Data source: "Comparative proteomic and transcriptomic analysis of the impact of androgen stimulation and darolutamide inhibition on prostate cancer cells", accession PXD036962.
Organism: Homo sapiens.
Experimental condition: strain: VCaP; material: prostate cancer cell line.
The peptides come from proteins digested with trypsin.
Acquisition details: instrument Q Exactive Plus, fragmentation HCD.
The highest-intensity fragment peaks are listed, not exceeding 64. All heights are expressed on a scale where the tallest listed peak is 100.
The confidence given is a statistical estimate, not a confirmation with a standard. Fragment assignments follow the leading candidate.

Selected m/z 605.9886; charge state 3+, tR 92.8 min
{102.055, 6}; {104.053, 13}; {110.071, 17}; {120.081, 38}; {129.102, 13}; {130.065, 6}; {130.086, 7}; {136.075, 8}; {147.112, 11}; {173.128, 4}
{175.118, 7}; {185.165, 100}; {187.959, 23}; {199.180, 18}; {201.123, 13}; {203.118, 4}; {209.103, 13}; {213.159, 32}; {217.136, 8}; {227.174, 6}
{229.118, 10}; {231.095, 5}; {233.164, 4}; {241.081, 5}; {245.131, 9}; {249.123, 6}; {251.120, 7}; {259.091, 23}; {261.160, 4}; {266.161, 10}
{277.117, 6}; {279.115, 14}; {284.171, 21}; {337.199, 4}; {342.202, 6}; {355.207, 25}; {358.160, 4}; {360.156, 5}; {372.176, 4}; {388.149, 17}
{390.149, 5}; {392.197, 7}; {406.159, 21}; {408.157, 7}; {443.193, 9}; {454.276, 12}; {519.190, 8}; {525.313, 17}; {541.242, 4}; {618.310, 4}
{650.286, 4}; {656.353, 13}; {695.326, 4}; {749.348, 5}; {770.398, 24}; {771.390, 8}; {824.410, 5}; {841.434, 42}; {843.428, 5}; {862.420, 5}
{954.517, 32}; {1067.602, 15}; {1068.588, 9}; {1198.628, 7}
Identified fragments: 147.112 (y1), 284.171 (y2), 355.207 (y3), 454.276 (y4), 525.313 (y5), 656.353 (y6), 770.398 (y7), 841.434 (y8), 954.517 (y9), 1067.602 (y10), 213.159 (b2), 342.202 (b3), 618.310 (b5), 749.348 (b6), 129.102 (y1-H2O), 130.086 (y1-NH3), 266.161 (y2-H2O), 337.199 (y3-H2O), 824.410 (y8-NH3), 843.428 (y15-NH3^2), 185.165 (a2), 199.180 (LL-CO internal), 201.123 (VE-CO internal), 209.103 (AH internal), 217.136 (ML-CO internal), 227.174 (LL internal), 229.118 (VE internal), 231.095 (EE-CO internal), 241.081 (EE-H2O internal), 245.131 (ML internal), 249.123 (EF-CO internal), 251.120 (FM-CO internal), 259.091 (EE internal), 277.117 (EF internal), 279.115 (FM internal), 358.160 (VEE internal), 388.149 (EEF-H2O internal), 390.149 (EFM-H2O internal), 392.197 (FML internal), 406.159 (EEF internal), 408.157 (EFM internal), 102.055 (imm. E), 104.053 (imm. M), 110.071 (imm. H), 120.081 (imm. F)
Call: LVEEFMLLANMAVAHK [0.99]
Modified residues: none; Precursor error: +0.9 ppm; Share of listed intensity explained: 84%; Bond coverage: 13 of 15; Species: Homo sapiens; Neutral mass: 1814.944 Da; Order not shown by the fragments: L1-V2, E4-F5